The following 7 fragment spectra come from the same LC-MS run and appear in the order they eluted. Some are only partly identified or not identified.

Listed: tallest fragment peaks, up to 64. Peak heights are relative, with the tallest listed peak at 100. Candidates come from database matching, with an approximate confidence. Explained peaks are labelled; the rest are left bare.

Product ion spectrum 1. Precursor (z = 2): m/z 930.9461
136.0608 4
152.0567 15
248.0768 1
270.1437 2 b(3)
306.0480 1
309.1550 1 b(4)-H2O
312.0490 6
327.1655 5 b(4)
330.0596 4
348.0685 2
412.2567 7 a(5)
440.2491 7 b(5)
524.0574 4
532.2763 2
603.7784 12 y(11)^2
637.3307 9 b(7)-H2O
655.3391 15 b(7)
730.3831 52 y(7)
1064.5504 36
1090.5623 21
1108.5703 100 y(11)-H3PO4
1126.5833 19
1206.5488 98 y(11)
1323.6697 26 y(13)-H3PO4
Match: PATGISQPPTT(ph)PTGQATR, 0.75 / PATGISQPPT(ph)TPTGQATR, 0.15
The peaks do not settle the modification site.

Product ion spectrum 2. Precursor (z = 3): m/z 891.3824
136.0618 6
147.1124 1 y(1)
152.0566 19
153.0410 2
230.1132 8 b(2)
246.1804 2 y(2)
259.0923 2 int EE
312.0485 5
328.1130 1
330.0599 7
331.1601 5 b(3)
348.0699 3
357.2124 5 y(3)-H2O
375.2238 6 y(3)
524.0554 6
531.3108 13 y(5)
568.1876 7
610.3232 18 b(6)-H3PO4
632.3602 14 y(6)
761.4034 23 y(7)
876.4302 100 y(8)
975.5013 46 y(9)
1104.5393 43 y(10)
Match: TQTPT(ph)VQEESEEEEVDETGVEVK, 0.45 / TQTPTVQEES(ph)EEEEVDETGVEVK, 0.45 / TQT(ph)PTVQEESEEEEVDETGVEVK, 0.10
The peaks do not settle the modification site.

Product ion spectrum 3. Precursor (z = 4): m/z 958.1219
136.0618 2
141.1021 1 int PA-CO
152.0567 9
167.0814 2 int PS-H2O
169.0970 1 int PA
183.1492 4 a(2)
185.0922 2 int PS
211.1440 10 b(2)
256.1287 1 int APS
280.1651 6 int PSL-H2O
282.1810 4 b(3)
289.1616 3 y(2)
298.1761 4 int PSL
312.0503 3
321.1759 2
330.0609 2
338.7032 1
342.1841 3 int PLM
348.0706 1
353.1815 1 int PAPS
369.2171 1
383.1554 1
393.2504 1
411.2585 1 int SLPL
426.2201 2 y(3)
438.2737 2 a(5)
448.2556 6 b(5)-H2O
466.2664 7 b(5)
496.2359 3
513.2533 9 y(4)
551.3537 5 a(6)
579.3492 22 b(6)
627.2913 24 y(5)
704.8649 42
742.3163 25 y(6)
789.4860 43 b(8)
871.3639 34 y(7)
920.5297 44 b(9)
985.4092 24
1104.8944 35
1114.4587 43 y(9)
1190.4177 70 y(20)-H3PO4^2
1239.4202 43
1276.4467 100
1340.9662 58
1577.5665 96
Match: LPAPSLPLMMEGNGN(deam)GHEHC(cam)S(ph)DC(cam)ENEEDNSHNR isolated at M+1, 0.70 / LPAPSLPLMMEGN(deam)GNGHEHC(cam)S(ph)DC(cam)ENEEDNSHNR isolated at M+1, 0.10 / LPAPSLPLMMEGNGNGHEHC(cam)S(ph)DC(cam)EN(deam)EEDNSHNR isolated at M+1, 0.10

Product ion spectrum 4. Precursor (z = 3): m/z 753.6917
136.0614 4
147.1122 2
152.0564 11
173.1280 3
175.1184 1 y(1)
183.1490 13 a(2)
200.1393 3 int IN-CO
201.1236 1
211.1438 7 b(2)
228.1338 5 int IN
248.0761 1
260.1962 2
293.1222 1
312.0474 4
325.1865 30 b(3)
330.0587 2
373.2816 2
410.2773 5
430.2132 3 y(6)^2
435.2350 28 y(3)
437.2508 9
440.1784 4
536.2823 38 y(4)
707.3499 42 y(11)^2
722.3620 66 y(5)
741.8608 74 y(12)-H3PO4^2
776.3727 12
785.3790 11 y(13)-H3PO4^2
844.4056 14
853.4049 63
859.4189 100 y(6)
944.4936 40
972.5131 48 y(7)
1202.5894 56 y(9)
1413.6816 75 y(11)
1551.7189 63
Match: PINLGPSS(ph)PNTEIHWTPYR, 0.98

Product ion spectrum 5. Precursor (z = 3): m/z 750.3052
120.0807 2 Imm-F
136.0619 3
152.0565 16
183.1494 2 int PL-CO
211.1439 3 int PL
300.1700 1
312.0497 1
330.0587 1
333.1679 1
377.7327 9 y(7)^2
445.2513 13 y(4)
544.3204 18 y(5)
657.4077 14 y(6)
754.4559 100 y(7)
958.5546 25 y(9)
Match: S(ph)DSSTS(ph)RTS(ph)AAGFPLVAAQR, 0.05 / S(ph)DSS(ph)TSRTS(ph)AAGFPLVAAQR, 0.05 / S(ph)DS(ph)STSRTS(ph)AAGFPLVAAQR, 0.05 / S(ph)DSS(ph)TS(ph)RTSAAGFPLVAAQR, 0.05 / something unlisted, 0.80
The peaks do not settle the modification site.

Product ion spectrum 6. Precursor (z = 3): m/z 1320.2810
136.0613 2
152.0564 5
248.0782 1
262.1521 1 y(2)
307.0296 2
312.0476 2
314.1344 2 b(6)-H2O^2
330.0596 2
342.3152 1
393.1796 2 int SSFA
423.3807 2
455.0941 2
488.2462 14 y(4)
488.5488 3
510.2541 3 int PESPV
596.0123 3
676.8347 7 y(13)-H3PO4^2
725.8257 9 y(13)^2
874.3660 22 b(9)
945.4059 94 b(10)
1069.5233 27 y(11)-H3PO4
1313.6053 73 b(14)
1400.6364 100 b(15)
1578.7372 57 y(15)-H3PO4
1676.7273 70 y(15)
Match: HSSFADTGAAPSALSPESPVLATSPEPWGPSLSAS(ph)PESR isolated at M+1, 0.45 / HSSFADTGAAPSALSPESPVLATSPEPWGPSLS(ph)ASPESR isolated at M+1, 0.10 / something unlisted, 0.45
The peaks do not settle the modification site.

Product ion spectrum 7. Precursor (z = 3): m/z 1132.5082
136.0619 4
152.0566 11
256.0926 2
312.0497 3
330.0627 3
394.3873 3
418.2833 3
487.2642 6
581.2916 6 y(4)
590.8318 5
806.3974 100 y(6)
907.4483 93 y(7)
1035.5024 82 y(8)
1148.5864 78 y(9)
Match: IASSSSENNFLSGSPSS(ph)PMGDILQTPQFQMR isolated at M+2, 0.20 / IASSSSENNFLSGS(ph)PSSPMGDILQTPQFQMR isolated at M+2, 0.15 / IASSSSENNFLSGSPS(ph)SPMGDILQTPQFQMR isolated at M+2, 0.05 / something unlisted, 0.60
The peaks do not settle the modification site.

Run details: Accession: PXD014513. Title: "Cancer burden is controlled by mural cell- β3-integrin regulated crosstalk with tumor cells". Sample origin: Mus musculus. Lysis in 8 M urea, dilution to 2 M with HEPES, trypsin digestion, Oasis-HLB desalting, TiO2 phosphopeptide enrichment; LC-MS/MS on Q Exactive Plus. Experimental condition: extract: TiO2 phosphopeptide enrichment. Proteins were cut into peptides with trypsin. Spectrometer: Q Exactive Plus.